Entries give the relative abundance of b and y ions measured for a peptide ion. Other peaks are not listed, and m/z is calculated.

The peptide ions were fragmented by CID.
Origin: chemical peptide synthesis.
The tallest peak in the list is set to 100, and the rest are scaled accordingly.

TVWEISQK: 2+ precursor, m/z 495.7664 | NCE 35
	147.113 / 1 = y1
	201.123 / 23 = b2
	275.171 / 1 = y2
	362.203 / 6 = y3
	387.203 / 4 = b3
	395.708 / 20 = y6(2+)
	445.243 / 1 = y7(2+)
	475.287 / 4 = y4
	516.245 / 2 = b4
	604.330 / 7 = y5
	629.329 / 3 = b5
	716.361 / 1 = b6
	790.409 / 100 = y6
	844.420 / 1 = b7
	889.478 / 1 = y7

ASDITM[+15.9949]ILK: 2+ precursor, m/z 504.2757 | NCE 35
	147.113 / 6 = y1
	159.076 / 8 = b2
	260.197 / 12 = y2
	274.103 / 19 = b3
	311.186 / 1 = y5(2+)
	367.728 / 1 = y6(2+)
	373.281 / 8 = y3
	387.187 / 23 = b4
	425.241 / 12 = y7(2+)
	468.757 / 16 = y8(2+)
	488.235 / 10 = b5
	520.316 / 15 = y4
	621.364 / 100 = y5
	635.271 / 5 = b6
	734.448 / 29 = y6
	748.355 / 13 = b7
	849.475 / 79 = y7
	861.439 / 49 = b8
	936.507 / 4 = y8

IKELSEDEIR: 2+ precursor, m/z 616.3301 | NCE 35
	175.119 / 2 = y1
	242.186 / 13 = b2
	286.176 / 4 = b5(2+)
	288.203 / 18 = y2
	331.161 / 1 = y5(2+)
	350.697 / 1 = b6(2+)
	371.229 / 16 = b3
	408.211 / 1 = b7(2+)
	417.246 / 10 = y3
	431.219 / 1 = y7(2+)
	484.313 / 9 = b4
	495.741 / 1 = y8(2+)
	529.274 / 1 = b9(2+)
	532.273 / 9 = y4
	559.788 / 47 = y9(2+)
	571.345 / 5 = b5
	661.315 / 11 = y5
	700.388 / 4 = b6
	748.347 / 41 = y6
	815.415 / 9 = b7
	861.431 / 41 = y7
	944.457 / 18 = b8
	990.474 / 100 = y8
	1057.541 / 7 = b9
	1118.569 / 1 = y9

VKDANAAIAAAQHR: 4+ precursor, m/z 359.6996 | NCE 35
	147.417 / 1 = y3(3+)
	156.593 / 1 = y2(2+)
	171.096 / 1 = y4(3+)
	172.102 / 1 = b3(2+)
	175.119 / 5 = y1
	207.621 / 1 = b4(2+)
	218.454 / 1 = y6(3+)
	220.622 / 1 = y3(2+)
	228.171 / 1 = b2
	256.140 / 15 = y4(2+)
	256.149 / 15 = y7(3+)
	264.642 / 3 = b5(2+)
	279.828 / 8 = y8(3+)
	291.659 / 20 = y5(2+)
	300.161 / 9 = b6(2+)
	303.507 / 5 = y9(3+)
	312.178 / 2 = y2
	327.178 / 69 = y6(2+)
	335.680 / 10 = b7(2+)
	341.521 / 3 = y10(3+)
	343.198 / 2 = b3
	365.200 / 1 = y11(3+)
	383.720 / 100 = y7(2+)
	392.222 / 4 = b8(2+)
	403.543 / 2 = y12(3+)
	414.235 / 1 = b4
	419.238 / 41 = y8(2+)
	440.236 / 5 = y3
	446.241 / 19 = y13(3+)
	454.757 / 10 = y9(2+)
	463.259 / 1 = b10(2+)
	511.274 / 5 = y4
	528.278 / 2 = b5
	547.297 / 1 = y11(2+)
	582.311 / 5 = y5
	599.315 / 9 = b6
	631.336 / 1 = b13(2+)
	653.348 / 5 = y6
	670.352 / 4 = b7
	766.432 / 1 = y7
	783.436 / 1 = b8
	925.510 / 1 = b10

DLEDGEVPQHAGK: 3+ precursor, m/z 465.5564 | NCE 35
	138.089 / 1 = y3(2+)
	147.113 / 1 = y1
	204.134 / 1 = y2
	229.118 / 12 = b2
	275.171 / 1 = y3
	319.174 / 5 = y6(2+)
	358.161 / 3 = b3
	368.709 / 5 = y7(2+)
	412.230 / 1 = y4
	433.230 / 1 = y8(2+)
	461.741 / 1 = y9(2+)
	473.188 / 1 = b4
	519.254 / 22 = y10(2+)
	530.209 / 1 = b5
	540.289 / 1 = y5
	560.749 / 1 = b10(2+)
	583.775 / 100 = y11(2+)
	624.778 / 1 = b12(2+)
	637.342 / 6 = y6
	640.318 / 1 = y12(2+)
	659.252 / 1 = b6
	736.410 / 1 = y7
	758.320 / 1 = b7
	865.453 / 1 = y8
	922.474 / 1 = y9

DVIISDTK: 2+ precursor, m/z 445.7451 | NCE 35
	147.113 / 1 = y1
	215.103 / 36 = b2
	248.160 / 4 = y2
	282.155 / 1 = y5(2+)
	328.187 / 24 = b3
	338.697 / 11 = y6(2+)
	363.187 / 2 = y3
	388.232 / 1 = y7(2+)
	441.271 / 1 = b4
	450.219 / 12 = y4
	528.303 / 2 = b5
	563.304 / 45 = y5
	643.330 / 2 = b6
	676.388 / 100 = y6
	744.377 / 1 = b7
	775.456 / 1 = y7

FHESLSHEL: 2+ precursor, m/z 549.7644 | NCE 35
	243.121 / 11 = y4(2+)
	251.108 / 7 = b4(2+)
	261.145 / 2 = y2
	285.135 / 64 = b2
	343.179 / 1 = y6(2+)
	351.166 / 2 = b6(2+)
	398.203 / 9 = y3
	407.701 / 1 = y7(2+)
	414.177 / 24 = b3
	419.696 / 26 = b7(2+)
	476.230 / 47 = y8(2+)
	484.217 / 100 = b8(2+)
	485.235 / 51 = y4
	501.209 / 9 = b4
	598.320 / 5 = y5
	614.293 / 6 = b5
	685.352 / 22 = y6
	701.325 / 7 = b6
	814.394 / 68 = y7
	838.384 / 11 = b7
	951.453 / 1 = y8
	967.427 / 2 = b8

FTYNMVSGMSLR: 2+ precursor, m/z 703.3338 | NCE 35
	249.123 / 6 = b2
	288.203 / 5 = y2
	325.668 / 1 = y6(2+)
	375.202 / 24 = y7(2+)
	375.235 / 24 = y3
	412.187 / 1 = b3
	497.744 / 1 = y9(2+)
	506.276 / 9 = y4
	526.230 / 6 = b4
	563.297 / 43 = y5
	579.276 / 24 = y10(2+)
	629.800 / 5 = y11(2+)
	650.329 / 100 = y6
	657.270 / 22 = b5
	749.397 / 71 = y7
	756.339 / 23 = b6
	843.371 / 7 = b7
	880.438 / 23 = y8
	900.392 / 2 = b8
	994.481 / 24 = y9
	1031.432 / 12 = b9
	1118.464 / 4 = b10
	1157.544 / 21 = y10
	1231.549 / 3 = b11
	1258.592 / 2 = y11

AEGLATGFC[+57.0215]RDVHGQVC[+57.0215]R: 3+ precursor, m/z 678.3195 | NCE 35
	201.087 / 4 = b2
	258.108 / 18 = b3
	310.153 / 1 = y5(2+)
	335.150 / 15 = y2
	371.193 / 39 = b4
	378.682 / 26 = y6(2+)
	428.216 / 60 = y7(2+)
	434.218 / 3 = y3
	442.230 / 3 = b5
	485.730 / 2 = y8(2+)
	532.253 / 1 = b10(2+)
	543.277 / 2 = b6
	562.277 / 10 = y4
	563.780 / 4 = y9(2+)
	589.767 / 2 = b11(2+)
	600.299 / 1 = b7
	619.298 / 46 = y5
	643.796 / 9 = y10(2+)
	707.830 / 19 = b13(2+)
	717.330 / 10 = y11(2+)
	736.341 / 5 = b14(2+)
	745.841 / 55 = y12(2+)
	756.357 / 10 = y6
	796.364 / 100 = y13(2+)
	800.370 / 3 = b15(2+)
	849.904 / 2 = b16(2+)
	855.425 / 3 = y7
	916.936 / 97 = y16(2+)
	929.920 / 5 = b17(2+)
	970.452 / 1 = y8
	981.457 / 3 = y17(2+)
	1063.499 / 1 = b10
	1178.526 / 31 = b11
	1277.594 / 5 = b12

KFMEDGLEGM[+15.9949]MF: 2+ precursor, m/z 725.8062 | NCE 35
	276.171 / 4 = b2
	297.127 / 20 = y2
	407.211 / 10 = b3
	411.197 / 3 = b7(2+)
	444.162 / 7 = y3
	501.184 / 27 = y4
	504.229 / 4 = b9(2+)
	536.254 / 23 = b4
	577.746 / 20 = b10(2+)
	630.226 / 33 = y5
	643.267 / 98 = b11(2+)
	651.281 / 45 = b5
	708.302 / 100 = b6
	743.310 / 9 = y6
	800.332 / 17 = y7
	821.386 / 37 = b7
	915.359 / 21 = y8
	950.429 / 69 = b8
	1007.450 / 13 = b9
	1044.401 / 17 = y9
	1154.486 / 45 = b10
	1175.442 / 7 = y10
	1285.526 / 9 = b11

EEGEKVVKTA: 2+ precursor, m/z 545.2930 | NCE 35
	191.103 / 45 = y2
	259.092 / 8 = b2
	259.171 / 8 = y5(2+)
	316.114 / 1 = b3
	319.198 / 30 = y3
	323.218 / 4 = y6(2+)
	386.198 / 1 = b7(2+)
	387.740 / 1 = y7(2+)
	416.250 / 50 = y8(2+)
	418.266 / 21 = y4
	445.157 / 6 = b4
	450.245 / 15 = b8(2+)
	480.772 / 39 = y9(2+)
	500.769 / 100 = b9(2+)
	517.334 / 16 = y5
	573.251 / 5 = b5
	645.429 / 27 = y6
	672.320 / 20 = b6
	771.388 / 51 = b7
	774.472 / 3 = y7
	831.493 / 35 = y8
	899.483 / 89 = b8
	960.536 / 1 = y9
	1000.531 / 1 = b9

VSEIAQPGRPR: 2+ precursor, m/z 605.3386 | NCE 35
	175.119 / 3 = y1
	187.108 / 2 = b2
	272.172 / 26 = y2
	291.677 / 9 = y5(2+)
	316.150 / 12 = b3
	355.706 / 4 = y6(2+)
	391.225 / 11 = y7(2+)
	428.273 / 2 = y3
	429.234 / 6 = b4
	447.767 / 83 = y8(2+)
	485.294 / 6 = y4
	500.271 / 9 = b5
	512.288 / 16 = y9(2+)
	518.283 / 2 = b10(2+)
	555.804 / 22 = y10(2+)
	582.347 / 100 = y5
	628.330 / 7 = b6
	710.406 / 15 = y6
	725.383 / 1 = b7
	781.443 / 25 = y7
	782.404 / 10 = b8
	894.527 / 4 = y8
	938.505 / 32 = b9
	1023.569 / 1 = y9
	1035.558 / 6 = b10
	1110.601 / 1 = y10

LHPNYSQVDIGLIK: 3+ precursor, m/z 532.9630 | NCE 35
	187.144 / 1 = y3(2+)
	251.150 / 7 = b2
	260.197 / 5 = y2
	272.197 / 1 = y5(2+)
	313.158 / 3 = b5(2+)
	329.710 / 2 = y6(2+)
	348.203 / 8 = b3
	356.674 / 30 = b6(2+)
	373.281 / 5 = y3
	379.245 / 28 = y7(2+)
	420.704 / 58 = b7(2+)
	430.302 / 22 = y4
	443.274 / 18 = y8(2+)
	462.246 / 7 = b4
	470.238 / 100 = b8(2+)
	486.790 / 7 = y9(2+)
	543.386 / 17 = y5
	568.322 / 3 = y10(2+)
	584.293 / 18 = b10(2+)
	612.804 / 7 = b11(2+)
	625.309 / 25 = b5
	625.343 / 25 = y11(2+)
	658.413 / 96 = y6
	669.346 / 12 = b12(2+)
	673.869 / 14 = y12(2+)
	712.341 / 16 = b6
	725.888 / 15 = b13(2+)
	742.399 / 3 = y13(2+)
	757.482 / 78 = y7
	840.400 / 31 = b7
	885.540 / 20 = y8
	939.468 / 1 = b8
	972.572 / 1 = y9
	1054.495 / 3 = b9
	1135.636 / 1 = y10
	1224.601 / 1 = b11
	1337.685 / 1 = b12

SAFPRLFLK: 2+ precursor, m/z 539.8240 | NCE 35
	159.076 / 2 = b2
	260.197 / 9 = y2
	280.153 / 1 = b5(2+)
	306.145 / 5 = b3
	387.255 / 30 = y6(2+)
	403.198 / 1 = b4
	407.265 / 5 = y3
	410.229 / 2 = b7(2+)
	460.789 / 100 = y7(2+)
	466.771 / 1 = b8(2+)
	496.308 / 8 = y8(2+)
	520.349 / 6 = y4
	559.299 / 4 = b5
	672.383 / 8 = b6
	676.450 / 4 = y5
	773.503 / 91 = y6
	819.451 / 36 = b7
	920.572 / 17 = y7
	932.535 / 82 = b8
	991.609 / 1 = y8